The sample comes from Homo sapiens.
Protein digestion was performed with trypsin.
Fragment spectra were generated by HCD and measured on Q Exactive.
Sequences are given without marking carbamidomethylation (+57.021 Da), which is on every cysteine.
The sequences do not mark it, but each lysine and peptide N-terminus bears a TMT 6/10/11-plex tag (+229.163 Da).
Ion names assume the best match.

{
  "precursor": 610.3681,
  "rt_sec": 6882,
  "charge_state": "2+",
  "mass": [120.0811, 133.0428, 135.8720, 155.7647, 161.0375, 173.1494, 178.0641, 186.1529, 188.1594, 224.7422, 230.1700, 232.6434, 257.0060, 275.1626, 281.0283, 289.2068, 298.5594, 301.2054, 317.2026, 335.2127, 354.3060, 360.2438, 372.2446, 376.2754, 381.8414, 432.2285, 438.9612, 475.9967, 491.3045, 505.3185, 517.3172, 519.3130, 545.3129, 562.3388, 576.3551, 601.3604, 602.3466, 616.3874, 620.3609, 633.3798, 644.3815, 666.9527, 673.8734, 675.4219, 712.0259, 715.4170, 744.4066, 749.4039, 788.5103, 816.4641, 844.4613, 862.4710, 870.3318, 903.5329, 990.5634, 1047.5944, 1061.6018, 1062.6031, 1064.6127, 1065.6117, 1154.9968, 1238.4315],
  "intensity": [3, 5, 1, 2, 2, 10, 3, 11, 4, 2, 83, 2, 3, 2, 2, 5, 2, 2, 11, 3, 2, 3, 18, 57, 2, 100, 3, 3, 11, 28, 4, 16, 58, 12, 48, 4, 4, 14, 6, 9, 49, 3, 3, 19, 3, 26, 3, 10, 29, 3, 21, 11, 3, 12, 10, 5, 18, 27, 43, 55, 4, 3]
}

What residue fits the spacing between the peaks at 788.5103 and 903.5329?
The separation is 115.0226, consistent with aspartate (D) at residue mass 115.0269.

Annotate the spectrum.
mz,ion
230.17,whole tag
289.21,a1
317.20,b1
376.28,y1
432.23,b2
505.32,y2
517.32,a3
545.31,b3
576.36,y3
601.36,precursor-H2O 2+
616.39,a4
644.38,b4
675.42,y4
715.42,b5
788.51,y5
816.46,a6
844.46,b6
903.53,y6

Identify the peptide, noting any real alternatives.
SDLVAEK - 0.99

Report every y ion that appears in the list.
y1, y2, y3, y4, y5 and y6.

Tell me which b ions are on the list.
b1, b2, b3, b4, b5 and b6.